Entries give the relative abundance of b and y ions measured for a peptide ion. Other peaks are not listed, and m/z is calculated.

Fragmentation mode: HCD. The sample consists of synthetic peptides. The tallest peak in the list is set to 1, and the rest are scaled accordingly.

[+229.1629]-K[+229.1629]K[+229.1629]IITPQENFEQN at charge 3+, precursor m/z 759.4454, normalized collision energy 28
133.061  0.31 = y1+
261.119  0.50 = y2+
390.162  0.09 = y3+
472.847  0.04 = b2++
529.389  0.10 = b3++
537.230  0.04 = y4+
585.931  0.37 = b4++
587.428  0.03 = b1+
636.455  0.72 = b5++
651.273  0.03 = y5+
749.010  0.32 = b7++
813.531  0.41 = b8++
870.553  0.76 = b9++
944.087  0.53 = b10++
1005.427  0.05 = y8+
1008.608  1.00 = b11++
1072.638  0.13 = b12++
1106.475  0.01 = y9+
1170.854  0.01 = b4+
1271.902  0.04 = b5+

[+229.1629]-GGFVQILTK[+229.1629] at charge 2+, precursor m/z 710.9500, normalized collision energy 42
287.192  0.21 = b1+
344.213  0.37 = b2+
376.276  0.56 = y1+
477.323  0.55 = y2+
491.282  0.82 = b3+
590.350  0.38 = b4+
590.407  0.22 = y3+
703.492  0.17 = y4+
718.409  1.00 = b5+
831.493  0.38 = b6+
930.619  0.05 = y6+
944.577  0.16 = b7+
1045.624  0.04 = b8+
1134.708  0.02 = y8+

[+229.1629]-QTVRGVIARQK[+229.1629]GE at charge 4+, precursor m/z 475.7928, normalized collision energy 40
148.060  0.17 = y1+
205.082  0.13 = y2+
357.727  0.23 = b4++
358.229  0.44 = b1+
404.258  0.20 = b9+++
423.753  0.05 = y5++
435.772  0.30 = b6++
459.276  1.00 = b2+
481.298  0.11 = y11+++
492.314  0.48 = b7++
514.981  0.14 = y12+++
515.814  0.50 = y7++
527.832  0.35 = b8++
558.345  0.28 = b3+
562.340  0.29 = y3+
565.348  0.13 = y8++
593.859  0.90 = y9++
605.883  0.17 = b9++
669.912  0.13 = b10++
690.398  0.15 = y4+

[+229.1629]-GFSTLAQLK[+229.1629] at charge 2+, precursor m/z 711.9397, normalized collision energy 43
287.192  0.71 = b1+
376.276  1.00 = y1+
434.260  0.43 = b2+
489.360  0.49 = y2+
521.292  0.42 = b3+
617.418  0.27 = y3+
622.340  0.73 = b4+
688.456  0.32 = y4+
735.424  0.53 = b5+
801.540  0.11 = y5+
806.461  0.45 = b6+
902.587  0.07 = y6+
934.520  0.31 = b7+
989.619  0.06 = y7+
1047.604  0.07 = b8+
1136.688  0.02 = y8+

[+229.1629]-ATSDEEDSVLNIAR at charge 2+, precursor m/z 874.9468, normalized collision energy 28
175.119  0.53 = y1+
246.156  0.11 = y2+
301.207  0.63 = b1+
359.240  0.09 = y3+
402.255  0.30 = b2+
473.283  0.12 = y4+
489.287  0.12 = b3+
586.367  0.09 = y5+
604.314  0.88 = b4+
685.436  0.04 = y6+
733.357  0.19 = b5+
772.468  1.00 = y7+
862.399  0.14 = b6+
887.495  0.15 = y8+
977.426  0.58 = b7+
1016.537  0.09 = y9+
1064.458  0.09 = b8+
1145.580  0.33 = y10+
1163.526  0.12 = b9+
1260.607  0.04 = y11+
1276.611  0.08 = b10+
1347.639  0.08 = y12+
1390.654  0.06 = b11+
1448.686  0.12 = y13+
1503.738  0.02 = b12+
1574.775  0.04 = b13+

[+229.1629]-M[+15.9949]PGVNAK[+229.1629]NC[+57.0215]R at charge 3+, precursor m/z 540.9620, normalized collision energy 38
175.119  0.17 = y1+
335.150  0.02 = y2+
377.206  0.14 = b1+
439.247  0.06 = y5++
449.193  0.02 = y3+
496.269  0.09 = y6++
531.280  0.05 = b3+
545.803  0.03 = y7++
574.314  0.03 = y8++
586.847  0.03 = b7++
622.840  1.00 = y9++
643.868  0.03 = b8++
723.884  0.04 = b9++
744.391  0.02 = b5+
991.530  0.03 = y6+

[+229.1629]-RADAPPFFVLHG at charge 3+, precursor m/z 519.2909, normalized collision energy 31
213.098  0.47 = y2+
286.671  0.63 = b3++
322.190  0.10 = b4++
326.182  0.10 = y3+
370.716  0.08 = b5++
419.243  0.04 = b6++
457.250  0.02 = y8++
492.769  0.28 = y9++
566.311  0.88 = b8++
572.335  0.06 = b3+
615.845  1.00 = b9++
643.372  0.04 = b4+
672.387  0.46 = b10++
816.440  0.05 = y7+
913.493  0.08 = y8+
984.530  0.08 = y9+
1131.615  0.05 = b8+
1230.683  0.05 = b9+

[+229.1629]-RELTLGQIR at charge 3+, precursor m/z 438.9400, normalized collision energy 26
175.119  0.49 = y1+
193.639  0.11 = b1++
258.161  0.31 = b2++
288.203  0.06 = y2+
293.687  0.07 = y5++
314.703  0.07 = b3++
365.226  0.14 = b4++
416.262  0.06 = y3+
421.768  0.18 = b5++
450.279  0.20 = b6++
473.283  0.99 = y4+
514.309  1.00 = b7++
515.314  0.21 = b2+
570.851  0.35 = b8++
586.367  0.52 = y5+
628.398  0.03 = b3+
687.415  0.26 = y6+
800.499  0.17 = y7+
899.551  0.04 = b6+
929.541  0.06 = y8+
1027.610  0.11 = b7+

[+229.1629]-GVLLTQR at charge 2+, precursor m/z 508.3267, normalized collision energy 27
175.119  1.00 = y1+
287.192  0.11 = b1+
303.178  0.05 = y2+
386.260  0.22 = b2+
404.225  0.07 = y3+
517.309  0.11 = y4+
612.428  0.62 = b4+
630.393  0.16 = y5+
713.476  0.36 = b5+
729.462  0.06 = y6+
841.534  0.28 = b6+

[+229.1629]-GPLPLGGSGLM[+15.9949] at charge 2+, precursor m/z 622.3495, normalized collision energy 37
166.053  0.88 = y1+
279.137  0.16 = y2+
287.192  0.06 = b1+
336.159  0.06 = y3+
384.244  0.04 = b2+
423.191  0.03 = y4+
497.328  1.00 = b3+
537.234  0.02 = y6+
594.381  0.06 = b4+
707.465  0.39 = b5+
747.371  0.02 = y8+
764.487  0.26 = b6+
821.508  0.21 = b7+
908.540  0.24 = b8+
965.562  0.75 = b9+
1078.646  0.13 = b10+

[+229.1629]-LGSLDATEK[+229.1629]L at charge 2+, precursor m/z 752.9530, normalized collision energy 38
343.254  0.73 = b1+
400.276  0.30 = b2+
487.308  0.43 = b3+
489.360  0.56 = y2+
600.392  0.20 = b4+
618.402  0.25 = y3+
687.406  0.31 = b9++
715.419  1.00 = b5+
719.450  0.21 = y4+
786.456  0.20 = b6+
790.487  0.62 = y5+
887.504  0.15 = b7+
905.514  0.21 = y6+
1016.546  0.18 = b8+
1018.598  0.09 = y7+
1105.630  0.07 = y8+
1162.652  0.29 = y9+

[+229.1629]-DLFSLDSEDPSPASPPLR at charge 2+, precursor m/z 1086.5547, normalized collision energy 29
175.119  0.03 = y1+
345.197  0.14 = b1+
458.281  0.11 = b2+
482.309  0.10 = y4+
569.341  0.03 = y5+
605.350  0.11 = b3+
692.382  0.07 = b4+
737.430  0.05 = y7+
805.466  0.05 = b5+
920.493  0.20 = b6+
921.515  1.00 = y9+
1007.525  0.03 = b7+
1036.542  0.04 = y10+
1136.567  0.05 = b8+
1165.585  0.01 = y11+
1251.594  0.53 = b9+
1252.617  0.43 = y12+
1367.644  0.04 = y13+
1435.679  0.03 = b11+
1480.728  0.02 = y14+
1567.760  0.05 = y15+
1690.801  0.02 = b14+
1714.828  0.03 = y16+
1827.912  0.02 = y17+

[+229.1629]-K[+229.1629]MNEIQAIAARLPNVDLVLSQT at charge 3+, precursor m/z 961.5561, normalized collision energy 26
248.124  0.21 = y2+
335.156  0.21 = y3+
448.240  0.21 = y4+
601.852  0.08 = b6++
637.371  0.17 = b7++
693.913  0.08 = b8++
729.431  0.12 = b9++
843.000  0.17 = b11++
899.542  0.38 = b12++
1054.624  0.12 = b15++
1112.138  0.17 = b16++
1168.680  0.42 = b17++
1218.214  1.00 = b18++
1274.756  0.75 = b19++
1318.272  0.33 = b20++